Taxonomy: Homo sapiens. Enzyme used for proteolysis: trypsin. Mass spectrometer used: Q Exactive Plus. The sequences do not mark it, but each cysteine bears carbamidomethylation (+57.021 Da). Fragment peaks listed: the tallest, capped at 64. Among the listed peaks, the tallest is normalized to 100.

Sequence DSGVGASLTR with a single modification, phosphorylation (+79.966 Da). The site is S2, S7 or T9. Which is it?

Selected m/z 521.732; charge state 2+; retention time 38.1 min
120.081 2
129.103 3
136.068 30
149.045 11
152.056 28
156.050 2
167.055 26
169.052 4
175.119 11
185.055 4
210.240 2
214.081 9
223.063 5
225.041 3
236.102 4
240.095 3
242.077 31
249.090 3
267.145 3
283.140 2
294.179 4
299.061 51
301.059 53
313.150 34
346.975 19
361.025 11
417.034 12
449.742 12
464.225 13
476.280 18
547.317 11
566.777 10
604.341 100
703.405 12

The modification lies on S2, hence DS(+79.97)GVGASLTR. y4 at 476.280, y6 at 604.341 and y7 at 703.405 can be matched with the modification on S2, but not with it on S7. Fits S2, not T9: y4 at 476.280, y6 at 604.341 and y7 at 703.405.

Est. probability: 99%
Fragment assignments: y6 604.34 | b3-H3PO4 242.08 | y4 476.28 | y7 703.41 | y1 175.12 | y5 547.32 | b2-H3PO4 185.06